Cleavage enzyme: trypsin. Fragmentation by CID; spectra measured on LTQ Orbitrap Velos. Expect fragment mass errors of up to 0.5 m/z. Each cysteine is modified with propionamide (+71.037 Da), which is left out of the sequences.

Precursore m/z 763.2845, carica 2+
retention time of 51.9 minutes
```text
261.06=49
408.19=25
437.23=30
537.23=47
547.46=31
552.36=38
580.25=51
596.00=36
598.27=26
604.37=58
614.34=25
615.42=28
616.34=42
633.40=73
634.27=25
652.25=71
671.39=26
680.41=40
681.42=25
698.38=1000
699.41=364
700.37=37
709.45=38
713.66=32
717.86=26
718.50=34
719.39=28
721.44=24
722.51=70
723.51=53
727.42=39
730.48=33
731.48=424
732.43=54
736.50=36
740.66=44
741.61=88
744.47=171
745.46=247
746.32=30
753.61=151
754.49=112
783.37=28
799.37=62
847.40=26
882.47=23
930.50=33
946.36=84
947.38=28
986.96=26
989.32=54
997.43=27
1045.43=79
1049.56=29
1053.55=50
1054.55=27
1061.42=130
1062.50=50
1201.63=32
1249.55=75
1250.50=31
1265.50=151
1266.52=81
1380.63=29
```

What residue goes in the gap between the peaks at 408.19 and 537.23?
The separation is 129.04, consistent with glutamate (E) at residue mass 129.04.

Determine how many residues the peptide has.
It contains 12 residues.

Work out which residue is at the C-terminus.
Lysine (K)

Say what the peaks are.
y3 408.19
y4 537.23
y5 652.25
y6 799.37
y7 946.36
y8 1061.42
y10 1265.50
b2 261.06
b5 580.25
b8 989.32
a4 437.23
y7 isotope 947.38
y8 isotope 1062.50
y10 isotope 1266.52

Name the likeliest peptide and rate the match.
MEGFDM[Oxidation]FDEM[Oxidation]NK
Confidence in the match: firm
Other candidates: none

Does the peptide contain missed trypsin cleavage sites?
Zero.

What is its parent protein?
Protein translocase subunit SecA 1 (secA1, Q18CN0), residues 810 to 821.

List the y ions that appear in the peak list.
y3, y4, y5, y6, y7, y8 and y10.